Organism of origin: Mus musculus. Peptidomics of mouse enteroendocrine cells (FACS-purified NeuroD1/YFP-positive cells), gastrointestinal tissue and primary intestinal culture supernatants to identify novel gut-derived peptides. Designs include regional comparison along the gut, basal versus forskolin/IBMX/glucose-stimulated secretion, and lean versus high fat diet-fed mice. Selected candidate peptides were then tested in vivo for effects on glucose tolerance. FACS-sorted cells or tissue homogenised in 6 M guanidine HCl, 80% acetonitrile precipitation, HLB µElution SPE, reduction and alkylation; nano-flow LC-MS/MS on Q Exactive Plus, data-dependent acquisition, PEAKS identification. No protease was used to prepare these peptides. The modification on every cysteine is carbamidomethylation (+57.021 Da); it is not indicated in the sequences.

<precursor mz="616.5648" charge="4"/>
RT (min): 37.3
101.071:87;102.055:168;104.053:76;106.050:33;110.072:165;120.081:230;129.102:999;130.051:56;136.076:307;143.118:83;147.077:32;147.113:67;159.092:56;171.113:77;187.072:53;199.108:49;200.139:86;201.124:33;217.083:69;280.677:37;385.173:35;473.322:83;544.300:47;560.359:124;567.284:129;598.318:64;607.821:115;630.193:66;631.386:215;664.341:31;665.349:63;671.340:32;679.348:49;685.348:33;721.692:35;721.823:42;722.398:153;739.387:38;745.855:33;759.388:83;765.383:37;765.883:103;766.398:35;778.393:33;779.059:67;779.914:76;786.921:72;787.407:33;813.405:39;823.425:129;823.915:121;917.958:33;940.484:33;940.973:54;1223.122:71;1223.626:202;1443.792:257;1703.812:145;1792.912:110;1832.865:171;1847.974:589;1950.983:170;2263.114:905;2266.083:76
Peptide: KAPSEASFSDVRLEEGEASGLRK [99%]
Modifications: none; Elemental formula: C104H171N31O38; Precursor error: -4.1 ppm; Intensity explained: 49%; Cleavages seen: 15 of 22; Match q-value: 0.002; Organism: Mus musculus; Precursor neutral mass: 2462.230 Da; Order not shown by the fragments: P3-E5, V11-E14, G20-R22
Fragment annotation: {"102.055": "immonium E", "120.081": "immonium F", "129.102": "y1-H2O", "147.113": "y1", "200.139": "b2", "280.677": "y5²⁺", "385.173": "APSE internal", "473.322": "y4", "560.359": "y5", "567.284": "b6-NH3", "598.318": "y16³⁺", "631.386": "y6", "664.341": "y12-NH3²⁺", "671.340": "b7", "722.398": "y13²⁺", "759.388": "b14²⁺", "779.059": "y22³⁺", "779.914": "y14²⁺", "823.425": "y15²⁺", "823.915": "b15²⁺", "940.484": "y17²⁺", "1443.792": "y13", "1703.812": "b16", "1792.912": "y16", "1832.865": "b17", "1950.983": "y18"}